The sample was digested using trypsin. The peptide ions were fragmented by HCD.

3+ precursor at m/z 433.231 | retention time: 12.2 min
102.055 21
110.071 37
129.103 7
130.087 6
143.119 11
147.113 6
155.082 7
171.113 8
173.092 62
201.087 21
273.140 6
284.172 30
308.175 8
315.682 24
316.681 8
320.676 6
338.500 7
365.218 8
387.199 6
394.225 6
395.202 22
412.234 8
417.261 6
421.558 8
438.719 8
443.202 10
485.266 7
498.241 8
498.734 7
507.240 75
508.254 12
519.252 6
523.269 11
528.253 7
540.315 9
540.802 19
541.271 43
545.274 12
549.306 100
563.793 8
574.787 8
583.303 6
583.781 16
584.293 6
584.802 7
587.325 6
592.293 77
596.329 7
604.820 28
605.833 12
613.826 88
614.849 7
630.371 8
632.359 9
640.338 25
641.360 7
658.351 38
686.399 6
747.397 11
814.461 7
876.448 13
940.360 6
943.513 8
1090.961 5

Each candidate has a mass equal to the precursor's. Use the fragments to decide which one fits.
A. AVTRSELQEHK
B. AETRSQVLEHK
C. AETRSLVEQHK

The answer is C. The number of matched b and y ions is 5 for A, 7 for B and 12 for C.

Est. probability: 0.99
Peak identities:
ion	m/z
y1	147.113
y2	284.172
y3	412.234
y4	541.271
y5	640.338
y5++	320.676
y9++	549.306
y10++	613.826
b2	201.087
b5	545.274
b5++	273.140
b6	658.351
y1-H2O	129.103
y1-NH3	130.087
y3-NH3	395.202
y4-H2O	523.269
y9-NH3++	540.802
y10-H2O++	604.820
a2	173.092
int. ETR	387.199
immonium E	102.055
immonium H	110.071